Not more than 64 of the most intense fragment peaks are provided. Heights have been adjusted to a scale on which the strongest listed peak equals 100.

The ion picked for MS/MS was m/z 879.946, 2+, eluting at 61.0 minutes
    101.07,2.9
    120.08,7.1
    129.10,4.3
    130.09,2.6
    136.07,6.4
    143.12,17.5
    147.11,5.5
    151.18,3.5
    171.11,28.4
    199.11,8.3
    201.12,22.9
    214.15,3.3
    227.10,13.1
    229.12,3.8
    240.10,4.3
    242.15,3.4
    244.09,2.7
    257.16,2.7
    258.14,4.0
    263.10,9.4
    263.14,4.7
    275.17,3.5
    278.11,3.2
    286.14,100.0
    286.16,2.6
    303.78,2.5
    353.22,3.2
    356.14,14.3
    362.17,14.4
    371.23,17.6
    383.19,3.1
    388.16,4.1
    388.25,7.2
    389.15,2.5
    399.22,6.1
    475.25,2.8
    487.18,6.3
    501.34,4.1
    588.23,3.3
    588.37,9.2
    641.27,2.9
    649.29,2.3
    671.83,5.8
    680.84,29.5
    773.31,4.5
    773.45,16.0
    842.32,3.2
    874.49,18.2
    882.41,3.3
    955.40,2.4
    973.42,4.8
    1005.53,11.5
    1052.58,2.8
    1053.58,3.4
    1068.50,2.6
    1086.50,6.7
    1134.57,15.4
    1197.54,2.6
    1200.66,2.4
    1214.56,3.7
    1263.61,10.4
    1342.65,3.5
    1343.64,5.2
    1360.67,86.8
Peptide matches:
- GLDIPEEMTGQSLLQK - secure, 99%
Modifications: none; Calculated monoisotopic mass: 1757.8870 Da; Matched intensity: 80%; Cleavages seen: 13 of 15; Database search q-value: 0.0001; Cleavage: one end was not made by the enzyme; Residues the ladder does not order: G1-L2, G10-Q11
Annotated peaks:
    101.07,2.9 [imm. Q]
    120.08,7.1 [?]
    129.10,4.3 [y1-H2O]
    130.09,2.6 [y1-NH3]
    136.07,6.4 [?]
    143.12,17.5 [a2]
    147.11,5.5 [y1]
    151.18,3.5 [?]
    171.11,28.4 [b2]
    199.11,8.3 [PE-CO internal]
    201.12,22.9 [SL internal]
    214.15,3.3 [LQ-CO internal]
    227.10,13.1 [PE internal]
    229.12,3.8 [LD internal]
    240.10,4.3 [?]
    242.15,3.4 [LQ internal]
    244.09,2.7 [?]
    257.16,2.7 [y2-H2O]
    258.14,4.0 [a3]
    263.10,9.4 [?]
    263.14,4.7 [?]
    275.17,3.5 [y2]
    278.11,3.2 [?]
    286.14,100.0 [b3]
    286.16,2.6 [?]
    303.78,2.5 [?]
    353.22,3.2 [?]
    356.14,14.3 [PEE internal]
    362.17,14.4 [?]
    371.23,17.6 [y3-NH3]
    383.19,3.1 [?]
    388.16,4.1 [?]
    388.25,7.2 [y3]
    389.15,2.5 [?]
    399.22,6.1 [b4]
    475.25,2.8 [?]
    487.18,6.3 [PEEM internal]
    501.34,4.1 [y4]
    588.23,3.3 [PEEMT internal]
    588.37,9.2 [y5]
    641.27,2.9 [?]
    649.29,2.3 [?]
    671.83,5.8 [y12-H2O++]
    680.84,29.5 [y12++]
    773.31,4.5 [?]
    773.45,16.0 [y7]
    842.32,3.2 [?]
    874.49,18.2 [y8]
    882.41,3.3 [?]
    955.40,2.4 [?]
    973.42,4.8 [?]
    1005.53,11.5 [y9]
    1052.58,2.8 [?]
    1053.58,3.4 [?]
    1068.50,2.6 [?]
    1086.50,6.7 [?]
    1134.57,15.4 [y10]
    1197.54,2.6 [?]
    1200.66,2.4 [?]
    1214.56,3.7 [?]
    1263.61,10.4 [y11]
    1342.65,3.5 [y12-H2O]
    1343.64,5.2 [y12-NH3]
    1360.67,86.8 [y12]

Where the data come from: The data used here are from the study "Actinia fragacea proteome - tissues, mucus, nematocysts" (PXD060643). The material is from Actinia fragacea. Sample details: extract: SDT buffer protein extract, trypsin digest. Proteolysis: trypsin. These are HCD spectra acquired on Q Exactive HF.